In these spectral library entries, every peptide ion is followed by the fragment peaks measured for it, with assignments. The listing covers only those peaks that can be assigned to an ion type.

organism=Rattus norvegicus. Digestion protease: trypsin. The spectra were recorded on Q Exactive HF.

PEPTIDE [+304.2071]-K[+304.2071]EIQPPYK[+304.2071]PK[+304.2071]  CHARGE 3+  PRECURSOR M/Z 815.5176
```text
m=305.214;h=8 [whole tag]
m=451.320;h=5 [y1]
m=530.361;h=1 [y2-H2O]
m=548.373;h=37 [y2]
m=693.425;h=2 [int PYK[+304.2071]]
m=709.521;h=1 [a1]
m=737.516;h=7 [b1]
m=790.477;h=11 [int PPYK[+304.2071]]
m=838.561;h=3 [a2]
m=866.558;h=17 [b2]
m=951.649;h=5 [a3]
m=979.643;h=15 [b3]
m=980.671;h=2 [y3]
m=1079.706;h=6 [a4]
m=1107.701;h=28 [b4]
m=1204.755;h=4 [b5]
m=1240.791;h=16 [y5]
m=1337.844;h=73 [y6]
m=1436.876;h=2 [a7]
m=1448.879;h=6 [y7-NH3]
m=1464.876;h=5 [b7]
m=1708.030;h=3 [y9]
m=1869.177;h=4 [a8]
m=1897.170;h=22 [b8]
m=2444.537;h=100 [precursor]
```
ID confidence: secure

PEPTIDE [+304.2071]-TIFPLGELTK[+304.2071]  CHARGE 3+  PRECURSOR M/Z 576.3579
```text
m=120.081;h=31 [imm F]
m=159.076;h=2 [int GE-CO]
m=183.149;h=13 [int PL-CO]
m=187.071;h=4 [int GE]
m=187.144;h=1 [int LT-CO]
m=197.128;h=2 [int LT-H2O]
m=211.144;h=6 [int PL]
m=215.139;h=4 [int LT]
m=268.166;h=11 [int PLG]
m=300.155;h=2 [int LGE]
m=305.214;h=8 [whole tag]
m=378.267;h=1 [a1]
m=397.208;h=5 [int PLGE]
m=406.262;h=16 [b1]
m=451.320;h=31 [y1]
m=491.350;h=4 [a2]
m=501.335;h=5 [b2-H2O]
m=519.346;h=40 [b2]
m=552.367;h=41 [y2]
m=638.420;h=12 [a3]
m=647.441;h=2 [y3-H2O]
m=648.404;h=2 [b3-H2O]
m=665.452;h=9 [y3]
m=666.414;h=100 [b3]
m=763.467;h=7 [b4]
m=794.494;h=2 [y4]
m=833.505;h=4 [y5-H2O]
m=848.556;h=3 [a5]
m=851.515;h=9 [y5]
m=876.551;h=7 [b5]
m=933.573;h=8 [b6]
m=964.599;h=2 [y6]
m=1034.620;h=2 [a7]
m=1062.615;h=8 [b7]
```
ID confidence: secure

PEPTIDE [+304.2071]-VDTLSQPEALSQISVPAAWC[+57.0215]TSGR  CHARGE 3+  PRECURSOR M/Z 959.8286
```text
m=141.102;h=2 [int PA-CO]
m=157.133;h=1 [int AL-CO]
m=169.097;h=2 [int PA]
m=175.119;h=2 [y1]
m=185.128;h=1 [int AL]
m=198.087;h=1 [int SQ-H2O]
m=199.107;h=5 [int PE-CO]
m=201.123;h=2 [int LS]
m=216.098;h=9 [int SQ]
m=227.102;h=21 [int PE]
m=232.140;h=1 [y2]
m=240.134;h=3 [int PAA]
m=298.139;h=33 [int PEA]
m=311.171;h=4 [int LSQ-H2O]
m=319.172;h=2 [y3]
m=329.182;h=3 [int LSQ]
m=355.161;h=1 [int QPE]
m=404.282;h=5 [b1]
m=411.223;h=6 [int PEAL]
m=420.220;h=2 [y4]
m=426.214;h=1 [int PAAW]
m=498.254;h=3 [int PEALS]
m=519.309;h=7 [b2]
m=563.223;h=1 [y5-NH3]
m=580.250;h=5 [y5]
m=586.244;h=1 [int PAAWC[+57.0215]]
m=602.347;h=2 [b3-H2O]
m=620.357;h=15 [b3]
m=626.314;h=5 [int PEALSQ]
m=705.447;h=3 [a4]
m=715.431;h=4 [b4-H2O]
m=733.441;h=31 [b4]
m=749.303;h=1 [y6-NH3]
m=766.329;h=7 [y6]
m=802.462;h=14 [b5-H2O]
m=820.473;h=21 [b5]
m=837.366;h=5 [y7]
m=908.404;h=3 [y8]
m=920.537;h=7 [a6]
m=930.521;h=32 [b6-H2O]
m=948.531;h=81 [b6]
m=988.431;h=5 [y9-NH3]
m=1005.456;h=100 [y9]
m=1045.583;h=3 [b7]
m=1104.524;h=11 [y10]
m=1146.632;h=1 [a8]
m=1156.612;h=2 [b8-H2O]
m=1174.628;h=11 [b8]
m=1191.556;h=38 [y11]
m=1227.648;h=2 [b9-H2O]
m=1245.664;h=18 [b9]
m=1304.640;h=13 [y12]
m=1340.731;h=1 [b10-H2O]
m=1358.748;h=8 [b10]
m=1415.678;h=1 [y13-NH3]
m=1427.770;h=2 [b11-H2O]
m=1432.699;h=4 [y13]
m=1445.782;h=4 [b11]
m=1519.731;h=7 [y14]
m=1555.826;h=1 [b12-H2O]
m=1632.815;h=2 [y15]
m=1686.922;h=3 [b13]
```
ID confidence: secure